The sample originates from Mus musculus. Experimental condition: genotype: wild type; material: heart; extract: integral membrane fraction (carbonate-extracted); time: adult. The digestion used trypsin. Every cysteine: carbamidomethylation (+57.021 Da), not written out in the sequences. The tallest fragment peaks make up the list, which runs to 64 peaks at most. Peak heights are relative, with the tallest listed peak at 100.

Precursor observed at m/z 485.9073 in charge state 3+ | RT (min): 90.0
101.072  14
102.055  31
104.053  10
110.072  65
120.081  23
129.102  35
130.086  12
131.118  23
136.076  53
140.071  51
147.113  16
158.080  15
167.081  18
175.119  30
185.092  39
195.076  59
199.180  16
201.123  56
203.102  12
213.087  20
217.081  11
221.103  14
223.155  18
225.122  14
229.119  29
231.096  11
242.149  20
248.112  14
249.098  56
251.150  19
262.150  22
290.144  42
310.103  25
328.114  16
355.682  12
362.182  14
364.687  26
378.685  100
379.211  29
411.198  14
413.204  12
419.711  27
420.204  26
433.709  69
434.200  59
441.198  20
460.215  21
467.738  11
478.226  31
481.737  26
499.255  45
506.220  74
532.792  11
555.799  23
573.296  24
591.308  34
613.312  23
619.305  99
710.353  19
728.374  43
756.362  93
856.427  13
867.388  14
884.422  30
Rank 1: ETDLLQHLSES[Formyl]R
Probability: 50%
Other contenders: ETDLLQHLS[Formyl]ESR (35%)
Positional isomers that this scan does not fully resolve.
Protein: Carnitine O-palmitoyltransferase 1, muscle isoform (Cpt1b, Q924X2); Observed mass: 1454.700 Da
Annotated peaks (best match):
- imm(Q), 101.07
- a1, 102.06
- imm(H), 110.07
- y1, 175.12
- int LS, 201.12
- a2, 203.10
- b2-H2O, 213.09
- int TD, 217.08
- int HL-CO, 223.16
- int DL, 229.12
- b2, 231.10
- int LQ, 242.15
- int HL, 251.15
- y2, 290.14
- b3-H2O, 328.11
- y6²⁺, 378.69
- int LQH, 379.21
- y7-H2O²⁺, 433.71
- y7-NH3²⁺, 434.20
- b4-H2O, 441.20
- y8²⁺, 499.26
- y4, 506.22
- y9²⁺, 555.80
- y10²⁺, 613.31
- y5, 619.31
- y6, 756.36
- y7-NH3, 867.39
- y7, 884.42